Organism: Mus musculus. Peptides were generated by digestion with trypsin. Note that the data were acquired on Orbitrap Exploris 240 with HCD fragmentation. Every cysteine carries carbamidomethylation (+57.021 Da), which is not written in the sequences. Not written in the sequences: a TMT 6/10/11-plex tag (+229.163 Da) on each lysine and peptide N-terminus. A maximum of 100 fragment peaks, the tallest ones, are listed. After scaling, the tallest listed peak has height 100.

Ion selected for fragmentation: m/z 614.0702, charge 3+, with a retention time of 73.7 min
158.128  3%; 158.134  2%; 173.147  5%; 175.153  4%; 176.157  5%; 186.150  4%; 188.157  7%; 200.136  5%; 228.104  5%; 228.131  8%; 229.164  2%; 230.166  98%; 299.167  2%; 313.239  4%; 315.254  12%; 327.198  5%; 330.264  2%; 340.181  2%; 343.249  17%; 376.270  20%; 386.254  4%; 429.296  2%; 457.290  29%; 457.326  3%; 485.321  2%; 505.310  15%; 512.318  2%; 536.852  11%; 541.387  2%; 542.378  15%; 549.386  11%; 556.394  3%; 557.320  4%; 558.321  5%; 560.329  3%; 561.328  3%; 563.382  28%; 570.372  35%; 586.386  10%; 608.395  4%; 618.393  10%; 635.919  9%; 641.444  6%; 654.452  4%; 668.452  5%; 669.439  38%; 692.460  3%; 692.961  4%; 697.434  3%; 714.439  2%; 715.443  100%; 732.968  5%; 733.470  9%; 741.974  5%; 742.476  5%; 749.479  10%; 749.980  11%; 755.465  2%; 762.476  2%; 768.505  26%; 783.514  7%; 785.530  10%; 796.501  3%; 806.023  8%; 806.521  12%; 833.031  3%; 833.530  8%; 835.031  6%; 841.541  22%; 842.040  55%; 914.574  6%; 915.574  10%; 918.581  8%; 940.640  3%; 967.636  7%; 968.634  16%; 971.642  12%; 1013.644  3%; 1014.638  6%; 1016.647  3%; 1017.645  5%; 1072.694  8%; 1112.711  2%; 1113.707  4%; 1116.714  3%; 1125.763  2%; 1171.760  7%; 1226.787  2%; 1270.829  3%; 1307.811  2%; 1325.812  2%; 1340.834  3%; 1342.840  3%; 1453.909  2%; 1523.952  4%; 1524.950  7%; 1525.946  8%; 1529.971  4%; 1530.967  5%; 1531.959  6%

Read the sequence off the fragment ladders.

Charge 3+ and m/z 614.0702 put the neutral mass of the precursor at 1839.189 Da.

y ions: C-terminus first, starting mass water plus a proton (19.018):
y1 376.270: +357.252 = K(+229.16)
y2 505.310: +129.040 = E
y3 618.393: +113.083 = L/I
y4 715.443: +97.050 = P
y5 1072.694: +357.251 = K(+229.16)
y6 1171.760: +99.066 = V
y7 1270.829: +99.069 = V
Gap between the last y ion and the whole peptide (MH+): 569.37 = an open gap

The b-ion series, read from the N-terminus, with a start of 1.007 (one proton):
b1 343.249: +342.242 = L/I with the terminal +229.16
b2 457.290: +114.041 = N
b3 570.372: +113.082 = L/I
b4 669.439: +99.067 = V
b5 768.505: +99.066 = V
b6 1125.763: +357.258 = K(+229.16)

Peptide matched to the spectrum: LNLVVKPLEK, computed mass 1839.217 Da. The ladders do not distinguish L from I.

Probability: 99%
Labelled peaks: 200.136 -> NL-CO internal, 228.131 -> NL internal, 230.166 -> tag ion, 315.254 -> a1, 327.198 -> NLV internal, 340.181 -> PLE internal, 343.249 -> b1, 376.270 -> y1, 429.296 -> a2, 457.290 -> b2, 457.326 -> VK internal, 505.310 -> y2, 536.852 -> y5²⁺, 542.378 -> a3, 556.394 -> VVK internal, 563.382 -> b6²⁺, 570.372 -> b3, 586.386 -> y6²⁺, 608.395 -> precursor-NH3³⁺, 618.393 -> y3, 635.919 -> y7²⁺, 641.444 -> a4, 668.452 -> b8²⁺, 669.439 -> b4, 692.460 -> y8²⁺, 692.961 -> y8²⁺+i, 697.434 -> y4-H2O, 715.443 -> y4, 732.968 -> b9²⁺, 733.470 -> b9²⁺+i, 749.479 -> y9²⁺, 749.980 -> y9²⁺+i, 768.505 -> b5, 1072.694 -> y5, 1125.763 -> b6, 1171.760 -> y6, 1270.829 -> y7